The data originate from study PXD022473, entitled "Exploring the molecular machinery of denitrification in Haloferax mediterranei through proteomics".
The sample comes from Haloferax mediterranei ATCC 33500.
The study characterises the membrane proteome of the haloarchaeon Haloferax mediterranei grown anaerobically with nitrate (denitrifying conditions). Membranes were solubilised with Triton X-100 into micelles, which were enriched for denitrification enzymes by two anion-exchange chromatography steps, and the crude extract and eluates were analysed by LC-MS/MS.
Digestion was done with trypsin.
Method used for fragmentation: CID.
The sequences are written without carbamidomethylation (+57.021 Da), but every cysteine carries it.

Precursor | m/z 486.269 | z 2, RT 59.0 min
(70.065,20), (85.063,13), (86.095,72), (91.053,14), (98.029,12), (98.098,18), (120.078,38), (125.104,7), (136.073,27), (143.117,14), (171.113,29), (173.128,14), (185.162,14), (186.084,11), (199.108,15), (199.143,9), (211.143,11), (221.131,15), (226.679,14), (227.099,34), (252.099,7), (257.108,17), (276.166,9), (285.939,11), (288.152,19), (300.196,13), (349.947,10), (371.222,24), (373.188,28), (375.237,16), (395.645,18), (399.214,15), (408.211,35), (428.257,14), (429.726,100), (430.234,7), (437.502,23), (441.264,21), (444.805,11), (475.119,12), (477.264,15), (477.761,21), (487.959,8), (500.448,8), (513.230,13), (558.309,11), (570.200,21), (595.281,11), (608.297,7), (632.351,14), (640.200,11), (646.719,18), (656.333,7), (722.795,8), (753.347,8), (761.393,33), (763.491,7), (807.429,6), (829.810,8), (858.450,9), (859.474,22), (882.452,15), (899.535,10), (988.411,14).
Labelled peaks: y3 at 375.237, y5 at 632.351, y6 at 761.393, y7 at 858.450, y7++ at 429.726, b2 at 211.143, y4-H2O at 428.257, precursor-H2O++ at 477.264, precursor-NH3++ at 477.761, imm(P) at 70.065, imm(L/I) at 86.095
Sequence: LPEWALSR (confidence 0.98)
Calculated monoisotopic mass: 970.5236 Da; Intensity explained: 29%; Bonds covered: 4 of 7; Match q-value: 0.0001; Observed mass: 970.523 Da; Stretches of unproven order: W4-A5, L6-R8